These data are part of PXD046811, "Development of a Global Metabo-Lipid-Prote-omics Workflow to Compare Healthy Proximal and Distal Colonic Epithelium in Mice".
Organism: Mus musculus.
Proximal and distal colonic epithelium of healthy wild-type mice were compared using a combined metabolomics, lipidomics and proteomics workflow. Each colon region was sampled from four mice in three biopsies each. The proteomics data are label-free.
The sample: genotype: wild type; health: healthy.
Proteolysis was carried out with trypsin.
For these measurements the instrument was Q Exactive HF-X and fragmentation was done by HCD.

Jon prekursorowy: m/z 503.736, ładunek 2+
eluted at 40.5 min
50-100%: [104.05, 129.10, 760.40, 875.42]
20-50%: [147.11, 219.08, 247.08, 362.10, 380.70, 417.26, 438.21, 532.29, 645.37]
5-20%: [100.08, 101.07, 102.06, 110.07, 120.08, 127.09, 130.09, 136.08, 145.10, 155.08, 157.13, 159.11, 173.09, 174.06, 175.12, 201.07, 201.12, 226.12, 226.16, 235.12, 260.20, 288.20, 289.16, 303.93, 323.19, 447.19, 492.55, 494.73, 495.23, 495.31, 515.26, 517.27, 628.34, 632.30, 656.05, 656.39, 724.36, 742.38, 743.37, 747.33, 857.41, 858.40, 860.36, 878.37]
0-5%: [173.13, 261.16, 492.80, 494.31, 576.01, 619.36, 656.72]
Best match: MDDLDRNK, 99%
Molecular formula: C39H67N13O16S | Matched intensity: 67% | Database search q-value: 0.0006 | Protein: Protein S100-A6 (S100a6, P14069) | Residues: 57-64
What each peak is: immonium M (104.05); y1-H2O (129.10); y1-NH3 (130.09); y1 (147.11); a2 (219.08); b2 (247.08); y2 (261.16); y5++ (323.19); b3 (362.10); y6++ (380.70); y3 (417.26); y7++ (438.21); precursor-H2O++ (494.73); precursor-NH3++ (495.23); y4-NH3 (515.26); y4 (532.29); y5-NH3 (628.34); y5 (645.37); y6-NH3 (743.37); y6 (760.40); y7-H2O (857.41); y7-NH3 (858.40); b7 (860.36); y7 (875.42)